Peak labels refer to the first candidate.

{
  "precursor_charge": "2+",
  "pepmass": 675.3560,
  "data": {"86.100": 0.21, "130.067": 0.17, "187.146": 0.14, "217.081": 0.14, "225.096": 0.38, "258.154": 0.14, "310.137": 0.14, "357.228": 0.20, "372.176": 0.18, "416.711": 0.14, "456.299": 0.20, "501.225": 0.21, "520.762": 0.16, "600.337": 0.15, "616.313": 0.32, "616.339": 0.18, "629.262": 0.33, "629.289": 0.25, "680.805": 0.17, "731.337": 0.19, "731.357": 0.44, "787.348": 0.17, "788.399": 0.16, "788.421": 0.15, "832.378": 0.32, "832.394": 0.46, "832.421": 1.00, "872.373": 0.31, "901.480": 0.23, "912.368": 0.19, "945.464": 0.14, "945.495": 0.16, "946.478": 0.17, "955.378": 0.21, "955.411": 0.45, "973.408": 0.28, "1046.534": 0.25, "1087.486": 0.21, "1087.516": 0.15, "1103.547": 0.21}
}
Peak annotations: b5 600.337; b6 +M 731.357; b7 +T 832.421; b7++ 416.711; b8 +L 945.495; b9 +T 1046.534
Best hit: ARQLMMTLTER (prob. 0.90)
Modifications: none
Elemental formula: C55H100N18O17S2
Precursor error: +1.4 ppm
Matched intensity: 22%
Bond coverage: 5 of 10
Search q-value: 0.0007
Observed mass: 1348.697 Da
Residues whose order the peaks leave open: A1-M5, E10-R11

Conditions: The specimen is from Homo sapiens. Peptides were generated by digestion with trypsin. Acquisition was done on TripleTOF 5600.